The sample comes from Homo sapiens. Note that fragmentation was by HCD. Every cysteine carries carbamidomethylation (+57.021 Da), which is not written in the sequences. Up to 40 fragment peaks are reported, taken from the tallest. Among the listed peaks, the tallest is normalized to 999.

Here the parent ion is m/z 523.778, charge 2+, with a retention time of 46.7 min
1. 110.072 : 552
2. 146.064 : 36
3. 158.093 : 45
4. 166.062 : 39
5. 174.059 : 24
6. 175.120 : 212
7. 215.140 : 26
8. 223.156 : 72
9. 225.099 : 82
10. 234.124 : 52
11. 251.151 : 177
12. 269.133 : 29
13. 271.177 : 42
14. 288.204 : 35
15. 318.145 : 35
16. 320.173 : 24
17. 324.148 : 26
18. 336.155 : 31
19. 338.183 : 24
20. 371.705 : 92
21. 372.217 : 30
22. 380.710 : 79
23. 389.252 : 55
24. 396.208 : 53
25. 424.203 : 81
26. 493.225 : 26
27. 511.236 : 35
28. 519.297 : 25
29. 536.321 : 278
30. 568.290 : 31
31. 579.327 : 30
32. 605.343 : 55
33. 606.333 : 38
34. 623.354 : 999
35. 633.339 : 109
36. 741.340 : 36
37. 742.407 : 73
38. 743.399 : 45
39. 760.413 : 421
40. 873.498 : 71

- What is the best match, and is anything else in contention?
    (ac)-MLHSFTLR: 0.99

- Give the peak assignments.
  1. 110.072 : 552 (immonium H)
2. 146.064 : 36 (a1+)
3. 158.093 : 45 (y1-NH3+)
4. 166.062 : 39 (?)
5. 174.059 : 24 (b1+)
6. 175.120 : 212 (y1+)
7. 215.140 : 26 (TL internal)
8. 223.156 : 72 (LH-CO internal)
9. 225.099 : 82 (HS internal)
10. 234.124 : 52 (?)
11. 251.151 : 177 (LH internal)
12. 269.133 : 29 (b2-H2O+)
13. 271.177 : 42 (y2-NH3+)
14. 288.204 : 35 (y2+)
15. 318.145 : 35 (SFT-H2O internal)
16. 320.173 : 24 (LHS-H2O internal)
17. 324.148 : 26 (?)
18. 336.155 : 31 (SFT internal)
19. 338.183 : 24 (LHS internal)
20. 371.705 : 92 (y6-H2O++)
21. 372.217 : 30 (?)
22. 380.710 : 79 (y6++)
23. 389.252 : 55 (y3+)
24. 396.208 : 53 (a3+)
25. 424.203 : 81 (b3+)
26. 493.225 : 26 (b4-H2O+)
27. 511.236 : 35 (b4+)
28. 519.297 : 25 (y4-NH3+)
29. 536.321 : 278 (y4+)
30. 568.290 : 31 (?)
31. 579.327 : 30 (?)
32. 605.343 : 55 (y5-H2O+)
33. 606.333 : 38 (y5-NH3+)
34. 623.354 : 999 (y5+)
35. 633.339 : 109 (?)
36. 741.340 : 36 (b6-H2O+)
37. 742.407 : 73 (y6-H2O+)
38. 743.399 : 45 (?)
39. 760.413 : 421 (y6+)
40. 873.498 : 71 (y7+)

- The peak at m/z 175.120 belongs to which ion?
  m/z 175.120: y1+, the last residue (R), charge 1+.

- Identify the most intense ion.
  The ion y5+ accounts for m/z 623.354: the last 5 residues (SFTLR), charge 1+.